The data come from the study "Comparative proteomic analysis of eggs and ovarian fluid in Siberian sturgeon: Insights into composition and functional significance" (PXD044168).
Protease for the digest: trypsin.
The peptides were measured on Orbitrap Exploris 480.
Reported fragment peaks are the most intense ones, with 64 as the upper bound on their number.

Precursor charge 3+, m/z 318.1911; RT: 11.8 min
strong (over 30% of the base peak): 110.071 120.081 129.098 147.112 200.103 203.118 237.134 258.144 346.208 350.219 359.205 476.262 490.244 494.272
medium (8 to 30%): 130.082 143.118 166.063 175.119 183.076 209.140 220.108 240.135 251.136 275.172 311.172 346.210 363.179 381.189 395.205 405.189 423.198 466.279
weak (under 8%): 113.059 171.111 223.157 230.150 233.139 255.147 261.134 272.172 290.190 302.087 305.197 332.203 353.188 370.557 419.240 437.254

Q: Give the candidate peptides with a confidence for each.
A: VHISGIAQK
Est. probability: 0.99

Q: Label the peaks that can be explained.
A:
| m/z | ion |
|---|---|
| 110.071 | imm H |
| 143.118 | int(GI-CO) |
| 147.112 | y1 |
| 171.111 | int(GI) |
| 200.103 | int(AQ) |
| 209.140 | a2 |
| 230.150 | y4²⁺ |
| 237.134 | b2 |
| 258.144 | y2-NH3 |
| 275.172 | y2 |
| 346.208 | y3 |
| 350.219 | b3 |
| 395.205 | int(HISG) |
| 419.240 | b4-H2O |
| 437.254 | b4 |
| 466.279 | a5 |
| 476.262 | b5-H2O |
| 494.272 | b5 |